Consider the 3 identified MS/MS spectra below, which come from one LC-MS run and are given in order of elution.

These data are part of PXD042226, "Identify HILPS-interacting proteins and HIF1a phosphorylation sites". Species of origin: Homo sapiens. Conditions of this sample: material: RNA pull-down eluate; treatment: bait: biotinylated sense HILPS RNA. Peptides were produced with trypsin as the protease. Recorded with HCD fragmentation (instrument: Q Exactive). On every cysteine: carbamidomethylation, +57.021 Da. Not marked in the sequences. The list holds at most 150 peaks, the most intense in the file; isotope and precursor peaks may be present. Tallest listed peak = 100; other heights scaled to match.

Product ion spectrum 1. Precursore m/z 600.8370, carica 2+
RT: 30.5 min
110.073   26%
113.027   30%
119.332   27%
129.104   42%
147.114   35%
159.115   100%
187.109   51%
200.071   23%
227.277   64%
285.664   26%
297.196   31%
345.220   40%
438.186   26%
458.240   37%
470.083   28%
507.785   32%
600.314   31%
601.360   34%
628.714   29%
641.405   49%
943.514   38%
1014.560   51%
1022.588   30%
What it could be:
#1 SVASSQPAKPTK (confidence 90%)
Modified residues: none; Monoisotopic mass: 1199.6510 Da; Intensity explained: 53%; Species: Homo sapiens; Residues the ladder does not order: S1-V2, S4-Q6, P7-K9, P10-T11
Fragment assignments: 129.104 y1-H2O, 147.114 y1, 159.115 a2, 187.109 b2, 297.196 int PAK, 345.220 y3, 507.785 y10^2, 641.405 y6, 943.514 y9, 1014.560 y10

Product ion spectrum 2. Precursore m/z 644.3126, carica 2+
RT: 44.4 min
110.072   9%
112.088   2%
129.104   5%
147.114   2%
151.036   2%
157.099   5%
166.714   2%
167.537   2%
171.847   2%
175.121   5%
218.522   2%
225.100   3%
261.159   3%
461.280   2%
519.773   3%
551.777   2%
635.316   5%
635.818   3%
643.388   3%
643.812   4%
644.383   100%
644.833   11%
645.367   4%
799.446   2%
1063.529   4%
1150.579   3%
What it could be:
#1 HSDASLTDTVNK (confidence 85%)
#2 something else (confidence 15%)
Modified residues: none; Monoisotopic mass: 1286.6103 Da; Intensity explained: 21%; Species: Homo sapiens; Residues the ladder does not order: D3-D8, T9-V10
Fragment assignments: 110.072 H immonium, 129.104 y1-H2O, 147.114 y1, 225.100 b2, 261.159 y2, 461.280 y4, 635.316 parent-H2O^2, 635.818 parent-H2O^2 13C, 1063.529 y10, 1150.579 y11

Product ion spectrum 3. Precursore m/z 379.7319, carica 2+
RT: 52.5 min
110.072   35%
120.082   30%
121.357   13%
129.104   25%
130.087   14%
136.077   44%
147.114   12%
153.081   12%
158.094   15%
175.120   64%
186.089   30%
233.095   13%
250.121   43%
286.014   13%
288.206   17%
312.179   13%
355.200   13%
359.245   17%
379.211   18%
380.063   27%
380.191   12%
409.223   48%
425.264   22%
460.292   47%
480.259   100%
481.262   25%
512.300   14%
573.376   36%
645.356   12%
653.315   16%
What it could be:
#1 ANITAIR (confidence 90%)
Modified residues: none; Monoisotopic mass: 757.4446 Da; Intensity explained: 28%; Residues the ladder does not order: A1-N2
Fragment assignments: 158.094 a2, 175.120 y1, 186.089 b2, 288.206 y2, 359.245 y3, 460.292 y4, 573.376 y5